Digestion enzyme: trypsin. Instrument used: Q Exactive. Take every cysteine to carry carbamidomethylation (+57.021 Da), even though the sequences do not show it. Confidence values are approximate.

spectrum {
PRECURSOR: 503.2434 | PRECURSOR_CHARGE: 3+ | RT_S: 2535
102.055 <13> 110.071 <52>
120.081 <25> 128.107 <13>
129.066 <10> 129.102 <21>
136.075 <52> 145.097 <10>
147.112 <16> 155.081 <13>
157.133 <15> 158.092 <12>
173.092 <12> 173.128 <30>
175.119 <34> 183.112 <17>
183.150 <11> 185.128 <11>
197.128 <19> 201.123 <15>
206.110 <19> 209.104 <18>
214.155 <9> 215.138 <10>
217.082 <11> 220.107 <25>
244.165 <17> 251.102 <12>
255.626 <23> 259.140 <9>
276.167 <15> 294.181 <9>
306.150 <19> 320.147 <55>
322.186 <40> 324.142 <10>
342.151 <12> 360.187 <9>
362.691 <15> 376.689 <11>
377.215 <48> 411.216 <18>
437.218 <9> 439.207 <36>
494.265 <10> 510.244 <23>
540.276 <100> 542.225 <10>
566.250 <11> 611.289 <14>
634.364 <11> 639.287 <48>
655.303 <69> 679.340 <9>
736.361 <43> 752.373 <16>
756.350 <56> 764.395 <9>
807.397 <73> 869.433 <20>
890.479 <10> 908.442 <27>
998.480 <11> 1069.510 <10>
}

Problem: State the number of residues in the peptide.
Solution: Its length is 13 residues.

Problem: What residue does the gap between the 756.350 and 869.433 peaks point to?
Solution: The spacing comes out at 113.083. That corresponds to leucine or isoleucine (L/I), residue mass 113.084.

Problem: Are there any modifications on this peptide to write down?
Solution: No.

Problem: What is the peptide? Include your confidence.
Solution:
  PGFHAELTDYTTR 99%

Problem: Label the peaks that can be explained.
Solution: immonium E = 102.055, immonium H = 110.071, immonium F = 120.081, immonium Y = 136.075, b2 = 155.081, y1-NH3 = 158.092, y1 = 175.119, internal-LT-H2O = 197.128, internal-HA = 209.104, internal-LT = 215.138, internal-TD = 217.082, b4++ = 220.107, b5++ = 255.626, y2-NH3 = 259.140, y2 = 276.167, b6++ = 320.147, y3-NH3 = 360.187, b7++ = 376.689, y3 = 377.215, a4 = 411.216, b4 = 439.207, b5 = 510.244, y4 = 540.276, a6 = 611.289, b6 = 639.287, y5 = 655.303, b7 = 752.373, y6 = 756.350, y7 = 869.433, y8 = 998.480, y9 = 1069.510

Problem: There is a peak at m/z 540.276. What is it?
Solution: The identity of the m/z 540.276 peak is y4: the last 4 residues (YTTR), charge 1+.

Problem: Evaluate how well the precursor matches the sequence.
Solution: Calc. m/z 503.2440, error -1.3 ppm.

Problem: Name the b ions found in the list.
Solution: b2, b4, b5, b6 and b7.